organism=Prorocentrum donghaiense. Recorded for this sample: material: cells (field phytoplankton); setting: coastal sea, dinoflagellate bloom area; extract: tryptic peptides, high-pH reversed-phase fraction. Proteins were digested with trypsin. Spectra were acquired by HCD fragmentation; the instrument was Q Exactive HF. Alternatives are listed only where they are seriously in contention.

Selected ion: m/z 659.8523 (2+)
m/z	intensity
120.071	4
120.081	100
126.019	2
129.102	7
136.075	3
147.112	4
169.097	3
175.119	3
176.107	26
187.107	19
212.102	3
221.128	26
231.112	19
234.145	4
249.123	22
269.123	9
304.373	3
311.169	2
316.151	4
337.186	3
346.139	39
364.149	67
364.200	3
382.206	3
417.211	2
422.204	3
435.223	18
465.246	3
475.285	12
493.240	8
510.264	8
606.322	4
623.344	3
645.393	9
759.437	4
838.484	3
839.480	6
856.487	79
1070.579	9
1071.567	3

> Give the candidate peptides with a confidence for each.
FTDVPNGLGALSK - 99%

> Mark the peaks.
147.112 y(1)+ | 234.145 y(2)+ | 475.285 y(5)+ | 645.393 y(7)+ | 759.437 y(8)+ | 856.487 y(9)+ | 1070.579 y(11)+ | 249.123 b(2)+ | 364.149 b(3)+ | 129.102 y(1)-H2O+ | 838.484 y(9)-H2O+ | 231.112 b(2)-H2O+ | 346.139 b(3)-H2O+ | 221.128 a(2)+ | 212.102 internal-PN | 269.123 internal-PNG | 311.169 internal-VPN | 316.151 internal-TDV | 382.206 internal-PNGL | 510.264 internal-PNGLGA | 120.081 imm(F)

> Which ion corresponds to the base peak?
That peak, m/z 120.081, is imm(F): the immonium ion of phenylalanine.